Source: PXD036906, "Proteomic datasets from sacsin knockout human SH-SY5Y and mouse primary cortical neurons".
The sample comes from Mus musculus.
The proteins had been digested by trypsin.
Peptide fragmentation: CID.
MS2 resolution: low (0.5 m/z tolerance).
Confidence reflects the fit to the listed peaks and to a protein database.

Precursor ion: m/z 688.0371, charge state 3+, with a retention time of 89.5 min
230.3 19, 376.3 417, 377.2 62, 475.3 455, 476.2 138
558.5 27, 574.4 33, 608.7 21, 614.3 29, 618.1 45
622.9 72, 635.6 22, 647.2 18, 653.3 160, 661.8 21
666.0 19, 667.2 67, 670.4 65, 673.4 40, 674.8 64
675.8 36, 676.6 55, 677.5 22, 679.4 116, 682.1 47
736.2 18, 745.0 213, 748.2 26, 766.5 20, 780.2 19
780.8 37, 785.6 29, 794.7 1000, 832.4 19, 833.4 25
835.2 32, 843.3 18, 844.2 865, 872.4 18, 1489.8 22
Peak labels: y1 376.3, y2 475.3, y3 574.4, b4 614.3, b8^2+ 558.5, b9^2+ 622.9, b11^2+ 745.0, b12^2+ 794.7, b13^2+ 844.2, b12-18^2+ 785.6, precursor-18^3+ 682.1, y1 M+1 377.2, y2 M+1 476.2
Best hit: (+229.16)-ASILEENEEEDVVK(+229.16), 90%
Modifications: a TMT 6/10/11-plex tag on the N-terminus and a TMT 6/10/11-plex tag on K14
Molecular formula: C83[13C]8H150N18[15N]2O33
Theoretical neutral mass: 2061.0883 Da
Precursor mass error: +0.6 ppm
Matched intensity: 76%
Cleavages seen: 6 of 13
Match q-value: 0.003
From protein: GRIP and coiled-coil domain-containing protein 2 (Gcc2, Q8CHG3)
Precursor neutral mass: 2061.089 Da
Residues whose order the peaks leave open: A1-L4, E5-E8, E10-D11